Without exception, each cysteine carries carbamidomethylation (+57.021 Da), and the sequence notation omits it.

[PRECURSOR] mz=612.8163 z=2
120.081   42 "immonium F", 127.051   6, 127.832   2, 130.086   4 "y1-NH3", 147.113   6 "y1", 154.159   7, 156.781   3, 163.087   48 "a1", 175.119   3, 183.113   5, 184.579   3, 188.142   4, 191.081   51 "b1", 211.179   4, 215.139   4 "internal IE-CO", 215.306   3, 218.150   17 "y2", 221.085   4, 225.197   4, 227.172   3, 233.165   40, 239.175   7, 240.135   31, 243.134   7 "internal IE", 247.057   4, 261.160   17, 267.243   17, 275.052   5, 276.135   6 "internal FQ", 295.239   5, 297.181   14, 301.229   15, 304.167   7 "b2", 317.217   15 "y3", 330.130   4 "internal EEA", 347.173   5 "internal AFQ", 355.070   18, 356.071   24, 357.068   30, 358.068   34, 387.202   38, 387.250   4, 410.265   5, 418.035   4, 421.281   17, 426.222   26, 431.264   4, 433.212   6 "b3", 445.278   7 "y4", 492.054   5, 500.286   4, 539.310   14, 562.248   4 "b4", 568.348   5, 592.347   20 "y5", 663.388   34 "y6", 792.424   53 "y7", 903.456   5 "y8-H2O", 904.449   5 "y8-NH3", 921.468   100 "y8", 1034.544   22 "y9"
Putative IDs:
#1 (+43.01)-FIEEAFQVAK, probability 0.90
Modifications: carbamylation on the N-terminus
Elemental formula: C57H85N13O17
Calculated monoisotopic mass: 1223.6186 Da
Precursor error: -0.5 ppm
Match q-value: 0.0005
Protein: Probable aminopeptidase NPEPL1 isoform X1 (LOC113494458, A0A7E5VJU0)
Taxon: Trichoplusia ni
Order taken from the database: none

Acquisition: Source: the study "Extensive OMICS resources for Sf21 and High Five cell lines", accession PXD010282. The study's record names Spodoptera frugiperda and Trichoplusia ni. Sample details: strain: High Five; material: cells; extract: tryptic peptides, high pH reversed-phase prefractionated; method: MaxQuant Andromeda peak list, HCD FTMS. The proteins were cleaved with trypsin. Peaks come from MaxQuant's processed lists, in which most multiply charged fragments are given as 1+.